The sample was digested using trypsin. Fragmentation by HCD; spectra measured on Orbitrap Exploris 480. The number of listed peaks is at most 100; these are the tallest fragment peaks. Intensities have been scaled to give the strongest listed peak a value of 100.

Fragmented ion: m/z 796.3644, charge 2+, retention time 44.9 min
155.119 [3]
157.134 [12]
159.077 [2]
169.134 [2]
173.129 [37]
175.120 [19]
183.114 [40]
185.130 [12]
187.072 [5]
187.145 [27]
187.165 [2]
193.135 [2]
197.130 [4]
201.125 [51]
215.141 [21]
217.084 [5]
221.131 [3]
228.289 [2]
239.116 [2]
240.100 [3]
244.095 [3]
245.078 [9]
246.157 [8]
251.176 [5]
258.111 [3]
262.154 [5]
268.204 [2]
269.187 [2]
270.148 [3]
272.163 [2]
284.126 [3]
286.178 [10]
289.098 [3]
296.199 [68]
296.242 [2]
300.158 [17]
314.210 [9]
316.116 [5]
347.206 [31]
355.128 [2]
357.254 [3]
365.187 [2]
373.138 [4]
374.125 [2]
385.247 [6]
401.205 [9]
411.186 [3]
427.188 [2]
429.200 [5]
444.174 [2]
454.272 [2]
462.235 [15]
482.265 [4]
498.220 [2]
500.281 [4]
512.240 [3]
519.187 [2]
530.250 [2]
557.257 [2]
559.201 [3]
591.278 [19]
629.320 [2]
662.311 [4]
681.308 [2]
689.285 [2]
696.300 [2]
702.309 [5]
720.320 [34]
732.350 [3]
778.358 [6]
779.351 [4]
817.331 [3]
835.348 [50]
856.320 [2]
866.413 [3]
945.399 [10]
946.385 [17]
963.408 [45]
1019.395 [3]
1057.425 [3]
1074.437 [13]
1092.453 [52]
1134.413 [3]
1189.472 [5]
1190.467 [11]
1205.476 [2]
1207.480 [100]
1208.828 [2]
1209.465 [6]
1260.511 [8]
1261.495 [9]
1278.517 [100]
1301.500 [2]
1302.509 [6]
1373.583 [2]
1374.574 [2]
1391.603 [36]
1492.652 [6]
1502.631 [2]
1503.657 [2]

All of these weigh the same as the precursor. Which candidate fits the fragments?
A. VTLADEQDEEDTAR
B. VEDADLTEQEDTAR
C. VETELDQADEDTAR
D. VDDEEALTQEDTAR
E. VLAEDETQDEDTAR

VTLADEQDEEDTAR, choice A. Counting the matched b and y ions gives 18 for A, 6 for B, 6 for C, 6 for D and 6 for E.

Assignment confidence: almost certain, 99%
Peak annotations:
| m/z | ion |
|---|---|
| 157.134 | LA-CO internal |
| 159.077 | AD-CO internal |
| 173.129 | a2 |
| 175.120 | y1 |
| 183.114 | b2-H2O |
| 185.130 | LA internal |
| 187.072 | AD internal |
| 187.145 | TL-CO internal |
| 197.130 | TL-H2O internal |
| 201.125 | b2 |
| 215.141 | TL internal |
| 217.084 | DT internal |
| 240.100 | EQ-H2O internal |
| 244.095 | QD internal |
| 245.078 | DE internal |
| 246.157 | y2 |
| 258.111 | EQ internal |
| 286.178 | TLA internal |
| 296.199 | b3-H2O |
| 300.158 | LAD internal |
| 314.210 | b3 |
| 316.116 | ADE internal |
| 347.206 | y3 |
| 355.128 | DEQ-H2O internal |
| 357.254 | a4 |
| 373.138 | DEQ internal |
| 374.125 | DEE internal |
| 385.247 | b4 |
| 401.205 | TLAD internal |
| 429.200 | LADE internal |
| 444.174 | ADEQ internal |
| 462.235 | y4 |
| 482.265 | b5-H2O |
| 591.278 | y5 |
| 629.320 | b6 |
| 696.300 | y12++ |
| 702.309 | y6-H2O |
| 720.320 | y6 |
| 817.331 | y7-H2O |
| 835.348 | y7 |
| 945.399 | y8-H2O |
| 946.385 | y8-NH3 |
| 963.408 | y8 |
| 1074.437 | y9-H2O |
| 1092.453 | y9 |
| 1189.472 | y10-H2O |
| 1207.480 | y10 |
| 1260.511 | y11-H2O |
| 1261.495 | y11-NH3 |
| 1278.517 | y11 |
| 1373.583 | y12-H2O |
| 1374.574 | y12-NH3 |
| 1391.603 | y12 |
| 1492.652 | y13 |